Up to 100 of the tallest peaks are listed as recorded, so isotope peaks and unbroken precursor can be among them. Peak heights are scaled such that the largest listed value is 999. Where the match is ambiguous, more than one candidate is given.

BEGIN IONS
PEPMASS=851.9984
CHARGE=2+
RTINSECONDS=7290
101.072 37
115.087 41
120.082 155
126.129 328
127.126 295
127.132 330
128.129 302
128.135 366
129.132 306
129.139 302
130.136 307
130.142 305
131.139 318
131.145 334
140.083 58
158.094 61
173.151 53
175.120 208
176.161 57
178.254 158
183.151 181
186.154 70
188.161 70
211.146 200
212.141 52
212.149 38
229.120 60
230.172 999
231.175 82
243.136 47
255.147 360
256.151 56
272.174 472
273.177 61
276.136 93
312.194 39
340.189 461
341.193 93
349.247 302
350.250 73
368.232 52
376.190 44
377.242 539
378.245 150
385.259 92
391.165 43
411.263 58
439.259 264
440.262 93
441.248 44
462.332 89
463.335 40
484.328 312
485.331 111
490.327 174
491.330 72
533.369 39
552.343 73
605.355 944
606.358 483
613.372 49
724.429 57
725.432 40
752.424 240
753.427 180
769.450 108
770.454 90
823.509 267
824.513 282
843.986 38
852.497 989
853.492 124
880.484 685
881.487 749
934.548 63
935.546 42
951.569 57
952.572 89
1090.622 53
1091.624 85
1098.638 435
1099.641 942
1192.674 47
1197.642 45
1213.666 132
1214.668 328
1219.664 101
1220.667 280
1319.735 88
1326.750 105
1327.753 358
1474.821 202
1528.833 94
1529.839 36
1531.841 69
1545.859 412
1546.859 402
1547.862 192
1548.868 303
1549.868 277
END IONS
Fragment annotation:
  175.12 y(1)
  272.17 y(2)
  385.26 y(3)
  484.33 y(4)
  613.37 y(5)
  823.51 y(7)
  951.57 y(8)
  1098.64 y(9)
  1213.67 y(10)
  1326.75 y(11)
  377.24 b(1)
  490.33 b(2)
  605.36 b(3)
  752.42 b(4)
  880.48 b(5)
  1090.62 b(7)
  1219.66 b(8)
  158.09 y(1)-NH3
  255.15 y(2)-NH3
  368.23 y(3)-NH3
  934.55 y(8)-NH3
  349.25 a(1)
  462.33 a(2)
  724.43 a(4)
  183.15 internal-PL-CO
  211.15 internal-PL
  229.12 internal-ID
  243.14 internal-LE
  276.14 internal-FQ
  340.19 internal-PLE
  376.19 internal-IDF
  391.17 internal-DFQ
  439.26 internal-PLEV
  552.34 internal-PLEVI
  101.07 immonium Q
  120.08 immonium F
  230.17 whole tag
  126.13 tag reporter
  127.13 tag reporter
  127.13 tag reporter
  128.13 tag reporter
  128.14 tag reporter
  129.13 tag reporter
  129.14 tag reporter
  130.14 tag reporter
  130.14 tag reporter
  131.14 tag reporter
  131.15 tag reporter
  212.15 internal-PL M+1
  231.18 whole tag M+1
  256.15 y(2)-NH3 M+1
  273.18 y(2) M+1
  341.19 internal-PLE M+1
  350.25 a(1) M+1
  378.25 b(1) M+1
  440.26 internal-PLEV M+1
  463.34 a(2) M+1
  485.33 y(4) M+1
  491.33 b(2) M+1
  606.36 b(3) M+1
  725.43 a(4) M+1
  753.43 b(4) M+1
  824.51 y(7) M+1
  881.49 b(5) M+1
  935.55 y(8)-NH3 M+1
Candidates:
  (tmt)-FIDFQPLEVIPR - 0.99
Mods: a TMT 6/10/11-plex tag on the N-terminus
Elemental formula: C79[13C]4H128N17[15N]O20
Share of listed intensity explained: 70%
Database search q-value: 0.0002
Protein match: Glycosyl transferase group 1 (Dhaf_4499, B8FWK2)
Location: 283-294
Taxon: Desulfitobacterium hafniense

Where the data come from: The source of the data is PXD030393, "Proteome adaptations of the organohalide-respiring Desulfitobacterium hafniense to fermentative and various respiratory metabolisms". organism=Desulfitobacterium hafniense DCB-2. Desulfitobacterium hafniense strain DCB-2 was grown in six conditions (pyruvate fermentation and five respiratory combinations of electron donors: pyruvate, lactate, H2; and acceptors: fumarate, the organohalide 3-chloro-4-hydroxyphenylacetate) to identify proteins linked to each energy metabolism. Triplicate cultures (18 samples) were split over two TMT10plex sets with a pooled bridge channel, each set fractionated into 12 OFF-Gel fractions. Enzyme: trypsin. Acquired on Orbitrap Fusion Lumos with HCD.